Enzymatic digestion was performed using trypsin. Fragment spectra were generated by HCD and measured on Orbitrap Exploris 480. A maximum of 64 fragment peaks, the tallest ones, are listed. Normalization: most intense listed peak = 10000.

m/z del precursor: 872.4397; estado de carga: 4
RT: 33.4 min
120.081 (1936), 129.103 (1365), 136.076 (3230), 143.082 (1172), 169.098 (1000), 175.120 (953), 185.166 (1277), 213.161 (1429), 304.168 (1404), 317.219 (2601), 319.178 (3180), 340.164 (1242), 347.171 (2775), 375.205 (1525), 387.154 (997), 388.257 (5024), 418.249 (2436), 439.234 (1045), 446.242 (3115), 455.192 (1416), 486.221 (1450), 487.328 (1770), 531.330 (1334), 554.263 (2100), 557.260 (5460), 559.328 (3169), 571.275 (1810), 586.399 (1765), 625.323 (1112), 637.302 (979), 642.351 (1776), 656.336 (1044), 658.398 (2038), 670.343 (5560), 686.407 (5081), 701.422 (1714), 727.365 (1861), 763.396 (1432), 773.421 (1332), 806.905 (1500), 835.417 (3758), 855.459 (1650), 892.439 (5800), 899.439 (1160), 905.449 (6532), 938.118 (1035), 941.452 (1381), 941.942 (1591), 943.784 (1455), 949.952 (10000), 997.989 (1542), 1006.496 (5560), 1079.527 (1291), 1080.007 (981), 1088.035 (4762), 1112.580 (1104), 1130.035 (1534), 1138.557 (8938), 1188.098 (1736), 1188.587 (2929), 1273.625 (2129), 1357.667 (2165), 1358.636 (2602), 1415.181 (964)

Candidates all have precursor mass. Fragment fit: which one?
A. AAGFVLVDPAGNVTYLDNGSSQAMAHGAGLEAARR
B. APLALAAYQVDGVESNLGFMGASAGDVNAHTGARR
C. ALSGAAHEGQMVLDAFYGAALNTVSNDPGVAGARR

A

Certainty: 99%
Explained peaks:
949.952 y_19^2
1138.557 y_22^2
905.449 y_27^3
892.439 y_18^2
1006.496 y_20^2
1088.035 y_21^2
835.417 y_17^2
136.076 Imm-Y
319.178 a_4
559.328 b_6
446.242 b_5
347.171 b_4
418.249 a_5
1357.667 y_27^2
1273.625 y_25^2
658.398 b_7
120.081 Imm-F
1188.098 y_23^2
997.989 y_20-17^2
1130.035 y_22-17^2
375.205 AGFV internal
806.905 y_16^2
943.784 y_28^3
763.396 y_15^2
213.161 VL internal
304.168 GFV internal
941.452 y_19-17^2
531.330 a_6
773.421 b_8
1079.527 y_21-17^2
185.166 VL-28 internal
340.164 PAGN internal
143.082 b_2
1112.580 b_12
439.234 PAGNV internal
169.098 PA internal
1415.181 y_28^2
175.120 y_1